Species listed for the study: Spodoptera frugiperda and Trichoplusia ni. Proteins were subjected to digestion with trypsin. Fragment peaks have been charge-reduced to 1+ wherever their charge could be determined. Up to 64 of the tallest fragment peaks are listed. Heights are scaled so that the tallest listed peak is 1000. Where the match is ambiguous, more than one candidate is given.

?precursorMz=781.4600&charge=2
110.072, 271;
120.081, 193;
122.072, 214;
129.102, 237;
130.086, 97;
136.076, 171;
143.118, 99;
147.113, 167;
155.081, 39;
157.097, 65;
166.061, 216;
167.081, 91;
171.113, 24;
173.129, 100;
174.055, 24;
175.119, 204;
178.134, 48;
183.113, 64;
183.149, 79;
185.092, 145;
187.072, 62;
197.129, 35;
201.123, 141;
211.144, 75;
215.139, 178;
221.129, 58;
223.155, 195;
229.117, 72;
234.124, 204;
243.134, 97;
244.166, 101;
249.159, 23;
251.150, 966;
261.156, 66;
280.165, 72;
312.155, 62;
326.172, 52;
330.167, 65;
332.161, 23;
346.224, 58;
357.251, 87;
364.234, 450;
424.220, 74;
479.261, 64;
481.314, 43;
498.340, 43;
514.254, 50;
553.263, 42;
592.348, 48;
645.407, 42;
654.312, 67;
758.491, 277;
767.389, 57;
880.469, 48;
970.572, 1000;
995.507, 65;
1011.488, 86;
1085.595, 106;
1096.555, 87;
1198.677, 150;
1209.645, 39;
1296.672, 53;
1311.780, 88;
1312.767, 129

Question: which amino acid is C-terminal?
The residue is arginine (R).

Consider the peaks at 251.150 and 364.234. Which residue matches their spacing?
With a residue mass of 113.084, leucine or isoleucine (L/I) matches the gap of 113.084.

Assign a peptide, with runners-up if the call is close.
LHLLDPDIFPLLR [0.99]

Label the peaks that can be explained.
imm. H (110.07), imm. F (120.08), y1 (175.12), int(PL-CO) (183.15), int(LD-CO) (201.12), int(PL) (211.14), a2 (223.16), int(LD) (229.12), b2 (251.15), int(LDP) (326.17), b3-H2O (346.22), b3 (364.23), int(HLLD) (479.26), y4-NH3 (481.31), y4 (498.34), b5 (592.35), y5 (645.41), y6 (758.49), y8 (970.57), y9 (1085.60), y10 (1198.68), y11 (1311.78)

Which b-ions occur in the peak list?
b2, b3 and b5.

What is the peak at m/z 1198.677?
m/z 1198.677: y10, the last 10 residues (LDPDIFPLLR), charge 1+.

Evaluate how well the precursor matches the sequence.
A theoretical m/z of 781.4587 puts the error at +1.7 ppm.